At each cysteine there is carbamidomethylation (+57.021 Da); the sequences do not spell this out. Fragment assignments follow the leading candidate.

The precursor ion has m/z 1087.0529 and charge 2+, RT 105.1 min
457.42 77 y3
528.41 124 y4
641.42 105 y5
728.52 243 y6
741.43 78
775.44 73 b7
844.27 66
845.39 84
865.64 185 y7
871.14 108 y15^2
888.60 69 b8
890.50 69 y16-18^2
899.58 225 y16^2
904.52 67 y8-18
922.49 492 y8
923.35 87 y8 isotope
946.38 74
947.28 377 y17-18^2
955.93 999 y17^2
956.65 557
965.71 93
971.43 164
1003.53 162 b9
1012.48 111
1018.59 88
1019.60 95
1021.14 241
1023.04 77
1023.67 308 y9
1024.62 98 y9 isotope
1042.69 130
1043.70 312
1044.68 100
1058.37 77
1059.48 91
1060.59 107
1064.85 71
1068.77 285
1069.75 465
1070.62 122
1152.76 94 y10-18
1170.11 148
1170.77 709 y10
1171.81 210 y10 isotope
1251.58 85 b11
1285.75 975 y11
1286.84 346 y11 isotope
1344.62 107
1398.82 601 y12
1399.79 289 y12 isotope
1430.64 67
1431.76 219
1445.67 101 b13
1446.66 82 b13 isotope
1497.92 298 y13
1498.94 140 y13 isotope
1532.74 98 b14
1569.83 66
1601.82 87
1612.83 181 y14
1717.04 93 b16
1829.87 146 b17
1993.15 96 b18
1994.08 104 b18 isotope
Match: FDLGQDVIDFTGHSLALYR[Label:13C(6)]
Estimated confidence: 0.99
Mods: a heavy SILAC label on R19 | Chemical formula: C93[13C]6H147N25O30 | Monoisotopic mass: 2172.0947 Da | Mass error: -1.6 ppm | Backbone bonds with an ion: 17 of 18 | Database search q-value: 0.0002 | From protein: Rab GDP dissociation inhibitor beta (Gdi2, Q61598) | Precursor neutral mass: 2172.091 Da | Order not fixed by the main ion series: F1-D2

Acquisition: Sample organism: Mus musculus. Sample details: strain: TtT/GF; material: cultured cells; silac mix: vehicle (light) and TGFβ (heavy); fraction: fraction 3. Digested with trypsin. Spectra from LTQ Orbitrap. Expect fragment mass errors of up to 0.5 m/z.